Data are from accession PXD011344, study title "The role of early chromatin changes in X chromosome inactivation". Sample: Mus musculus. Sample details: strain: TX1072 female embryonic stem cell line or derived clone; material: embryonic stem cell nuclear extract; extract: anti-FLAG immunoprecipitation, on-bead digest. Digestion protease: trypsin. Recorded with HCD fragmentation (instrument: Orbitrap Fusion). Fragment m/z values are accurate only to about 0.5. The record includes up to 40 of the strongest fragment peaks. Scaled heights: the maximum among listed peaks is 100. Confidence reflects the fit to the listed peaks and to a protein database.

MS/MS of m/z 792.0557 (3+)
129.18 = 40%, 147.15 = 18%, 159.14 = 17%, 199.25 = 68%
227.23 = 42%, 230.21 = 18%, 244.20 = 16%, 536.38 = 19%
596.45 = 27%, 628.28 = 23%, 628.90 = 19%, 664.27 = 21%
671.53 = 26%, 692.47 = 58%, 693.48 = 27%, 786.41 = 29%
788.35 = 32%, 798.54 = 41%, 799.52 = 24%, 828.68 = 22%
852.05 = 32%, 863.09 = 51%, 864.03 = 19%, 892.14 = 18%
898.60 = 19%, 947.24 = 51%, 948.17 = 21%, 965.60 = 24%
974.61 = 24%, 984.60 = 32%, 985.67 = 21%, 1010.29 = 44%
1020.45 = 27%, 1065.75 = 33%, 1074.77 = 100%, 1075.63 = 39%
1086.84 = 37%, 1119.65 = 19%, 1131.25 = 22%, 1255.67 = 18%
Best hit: LLEAEQRAENAETQVGVMEEK, probable, 90%
PTMs: none
Calculated mass: 2373.1482 Da
Mass error: -1.2 ppm
Intensity explained: 44%
Backbone bonds with an ion: 8 of 20
Species: Mus musculus
Order taken from the database: E5-E12, T13-V15, G16-V17, M18-E20
What each peak is: 147.15 y1, 536.38 y4, 692.47 y6, 1020.45 y9, 974.61 y17^2, 1010.29 y18^2, 1074.77 y19^2, 1131.25 y20^2, 227.23 b2, 129.18 y1-H2O, 965.60 y17-H2O^2, 199.25 a2, 786.41 precursor-H2O^3, 693.48 y6 13C